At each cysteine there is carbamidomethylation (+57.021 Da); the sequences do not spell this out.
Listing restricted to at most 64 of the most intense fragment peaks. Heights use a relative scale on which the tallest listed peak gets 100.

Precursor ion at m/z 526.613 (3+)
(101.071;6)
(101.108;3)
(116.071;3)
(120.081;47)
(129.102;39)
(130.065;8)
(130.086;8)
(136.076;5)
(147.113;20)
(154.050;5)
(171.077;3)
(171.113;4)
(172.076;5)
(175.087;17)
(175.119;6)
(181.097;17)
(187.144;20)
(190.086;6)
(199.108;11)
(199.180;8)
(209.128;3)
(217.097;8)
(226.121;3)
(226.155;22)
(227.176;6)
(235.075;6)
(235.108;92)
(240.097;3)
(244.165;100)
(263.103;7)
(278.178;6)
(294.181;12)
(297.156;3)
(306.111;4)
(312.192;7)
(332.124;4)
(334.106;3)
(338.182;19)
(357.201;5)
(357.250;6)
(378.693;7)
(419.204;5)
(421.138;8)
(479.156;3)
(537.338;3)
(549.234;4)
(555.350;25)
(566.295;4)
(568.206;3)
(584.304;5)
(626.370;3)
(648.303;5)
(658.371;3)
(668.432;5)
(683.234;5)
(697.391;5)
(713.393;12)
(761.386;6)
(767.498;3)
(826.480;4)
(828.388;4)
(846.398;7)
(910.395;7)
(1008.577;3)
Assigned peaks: immonium K (101.11); immonium F (120.08); y1-H2O (129.10); y1-NH3 (130.09); y1 (147.11); internal PT-CO (171.11); internal PT-H2O (181.10); internal PT (199.11); y2-H2O (226.16); internal SM(+15.99) (235.08); a2 (235.11); y2 (244.17); b2 (263.10); y5 2+ (278.18); internal LPT-H2O (294.18); internal SM(+15.99)A (306.11); internal LPT (312.19); b3-H2O (332.12); internal M(+15.99)AD (334.11); y3 (357.25); internal SM(+15.99)AD (421.14); b4-H2O (479.16); y5-H2O (537.34); y5 (555.35); b5 (568.21); y12-CH4SO 2+ (626.37); y12 2+ (658.37); y6 (668.43); b6 (683.23); y7 (767.50); b8-CH4SO (846.40); b8 (910.40)
Rank 1: DFSM(+15.99)ADKVLPTIPK - 0.99
Matched intensity: 71% | Backbone bonds with an ion: 9 of 13 | Organism: Homo sapiens | Neutral mass: 1576.817 Da | Residues whose order the peaks leave open: D1-F2, S3-A5, P10-T11

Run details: Organism(s): Homo sapiens. Sample conditions: material: primary fibroblasts; treatment: interleukin 1-beta; extract: cytoplasmic fraction; method: Q Exactive, data-dependent, label-free. Enzyme: trypsin. Fragmentation used: HCD.